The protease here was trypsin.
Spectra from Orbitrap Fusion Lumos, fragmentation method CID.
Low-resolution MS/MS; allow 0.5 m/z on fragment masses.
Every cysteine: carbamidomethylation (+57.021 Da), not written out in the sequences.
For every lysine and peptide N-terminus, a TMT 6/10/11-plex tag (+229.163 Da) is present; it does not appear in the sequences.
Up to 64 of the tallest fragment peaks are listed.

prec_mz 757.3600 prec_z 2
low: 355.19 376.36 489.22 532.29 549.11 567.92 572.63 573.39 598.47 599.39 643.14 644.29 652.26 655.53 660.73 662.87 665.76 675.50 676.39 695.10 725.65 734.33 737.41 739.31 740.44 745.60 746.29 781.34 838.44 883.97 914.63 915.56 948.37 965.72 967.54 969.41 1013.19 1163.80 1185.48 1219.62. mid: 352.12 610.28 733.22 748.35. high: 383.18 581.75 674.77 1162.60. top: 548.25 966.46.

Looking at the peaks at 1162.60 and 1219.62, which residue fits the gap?
Gap of 57.02 observed, consistent with residue mass 57.02 for glycine (G).

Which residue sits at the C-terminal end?
It is phenylalanine (F).

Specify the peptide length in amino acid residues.
The peptide is 11 residues long.

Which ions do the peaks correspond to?
* 352.12 = y3 +GEF
* 548.25 = y5 +PV
* 733.22 = y7 +GQ
* 781.34 = b4
* 966.46 = b6 +GQ
* 1162.60 = b8 +PV
* 1219.62 = b9 +G
* 748.35 = prec-H2O(2+)
* 549.11 = y5 13C
* 734.33 = y7 13C
* 967.54 = b6 13C

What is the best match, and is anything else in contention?
VCYEGQPVGEF
Confidence: confident

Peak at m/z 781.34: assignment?
Peak at m/z 781.34, assigned b4: the first 4 residues (VCYE), charge 1+.